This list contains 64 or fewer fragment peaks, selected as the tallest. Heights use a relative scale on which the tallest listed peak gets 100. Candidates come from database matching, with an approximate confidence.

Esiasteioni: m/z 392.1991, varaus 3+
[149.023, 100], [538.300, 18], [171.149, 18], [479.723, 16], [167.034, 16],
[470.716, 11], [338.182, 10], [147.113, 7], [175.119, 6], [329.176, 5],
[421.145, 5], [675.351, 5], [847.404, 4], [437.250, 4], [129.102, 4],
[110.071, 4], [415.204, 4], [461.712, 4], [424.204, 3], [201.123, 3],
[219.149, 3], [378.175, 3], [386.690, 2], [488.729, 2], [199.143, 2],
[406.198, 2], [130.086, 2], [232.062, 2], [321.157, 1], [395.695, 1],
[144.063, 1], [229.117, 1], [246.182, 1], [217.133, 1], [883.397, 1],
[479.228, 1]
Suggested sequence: VVEGN[Deamidated]HTVYR (0.99)
Modified residues: deamidation on N5
Molecular formula: C51H79N15O17
Calculated mass: 1173.5778 Da
From protein: Cytohesin-1 (CYTH1, Q15438)
Measured neutral mass: 1173.575 Da
Order not shown by the fragments: none
Identified fragments: 110.071: immonium H, 171.149: a2, 175.119: y1, 199.143: b2, 321.157: y2-NH3, 329.176: y5-H2O²⁺, 338.182: y2, 386.690: y6-H2O²⁺, 395.695: y6²⁺, 415.204: y7-H2O²⁺, 424.204: y7²⁺, 437.250: y3, 479.723: y8-H2O²⁺, 488.729: y8²⁺, 538.300: y4, 675.351: y5, 847.404: y7

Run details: Organism: Homo sapiens. The protease here was trypsin. Fragmentation | HCD.